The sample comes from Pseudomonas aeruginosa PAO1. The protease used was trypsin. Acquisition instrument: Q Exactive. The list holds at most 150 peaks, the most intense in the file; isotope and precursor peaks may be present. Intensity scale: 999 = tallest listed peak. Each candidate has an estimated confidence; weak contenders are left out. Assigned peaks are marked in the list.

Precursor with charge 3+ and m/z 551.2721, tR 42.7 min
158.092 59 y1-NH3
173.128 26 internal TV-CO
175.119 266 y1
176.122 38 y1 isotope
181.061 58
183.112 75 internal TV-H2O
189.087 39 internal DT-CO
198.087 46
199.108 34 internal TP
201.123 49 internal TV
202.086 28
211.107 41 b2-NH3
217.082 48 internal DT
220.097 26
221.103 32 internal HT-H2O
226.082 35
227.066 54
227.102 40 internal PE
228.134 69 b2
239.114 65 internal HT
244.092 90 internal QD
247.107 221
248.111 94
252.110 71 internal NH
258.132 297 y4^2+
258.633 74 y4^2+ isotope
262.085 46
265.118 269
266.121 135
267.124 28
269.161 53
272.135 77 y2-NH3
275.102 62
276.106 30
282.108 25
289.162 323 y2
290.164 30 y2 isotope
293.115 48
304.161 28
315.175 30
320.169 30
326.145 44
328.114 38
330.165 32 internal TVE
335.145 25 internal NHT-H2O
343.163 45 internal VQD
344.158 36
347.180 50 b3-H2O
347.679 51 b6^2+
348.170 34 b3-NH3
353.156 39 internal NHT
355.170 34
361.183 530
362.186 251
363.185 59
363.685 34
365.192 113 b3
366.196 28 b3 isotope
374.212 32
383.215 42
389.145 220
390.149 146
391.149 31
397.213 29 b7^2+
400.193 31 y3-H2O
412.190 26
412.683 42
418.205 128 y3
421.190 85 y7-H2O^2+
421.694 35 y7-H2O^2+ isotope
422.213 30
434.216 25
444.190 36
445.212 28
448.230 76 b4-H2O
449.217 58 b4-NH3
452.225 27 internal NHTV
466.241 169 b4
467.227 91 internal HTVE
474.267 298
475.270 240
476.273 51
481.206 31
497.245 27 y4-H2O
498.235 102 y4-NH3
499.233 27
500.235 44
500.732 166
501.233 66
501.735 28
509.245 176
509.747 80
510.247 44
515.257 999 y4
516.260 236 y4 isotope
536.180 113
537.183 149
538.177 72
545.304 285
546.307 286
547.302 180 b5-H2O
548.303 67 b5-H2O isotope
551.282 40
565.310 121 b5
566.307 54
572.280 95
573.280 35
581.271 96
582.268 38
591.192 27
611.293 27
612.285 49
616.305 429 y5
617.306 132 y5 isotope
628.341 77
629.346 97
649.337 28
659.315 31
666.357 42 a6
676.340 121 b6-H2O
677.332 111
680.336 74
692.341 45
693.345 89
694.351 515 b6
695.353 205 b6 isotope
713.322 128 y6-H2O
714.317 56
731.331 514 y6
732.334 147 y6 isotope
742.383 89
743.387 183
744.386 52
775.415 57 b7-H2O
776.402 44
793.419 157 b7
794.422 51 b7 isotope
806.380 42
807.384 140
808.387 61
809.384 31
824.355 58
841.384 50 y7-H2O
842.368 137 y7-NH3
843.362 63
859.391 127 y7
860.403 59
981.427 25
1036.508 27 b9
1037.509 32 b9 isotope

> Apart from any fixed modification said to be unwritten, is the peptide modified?
No, there is none to report.

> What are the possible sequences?
1) INHTVEVQDTPENR (prob. 0.99)
Further peaks fit a co-eluting peptide: EYNM[+15.9949]ALGER, 2+, precursor 549.75. Ions: 293.115: b2, 304.161: y2, 361.183: y3, 474.267: y4, 545.304: y5, 692.341: y6, 806.380: y7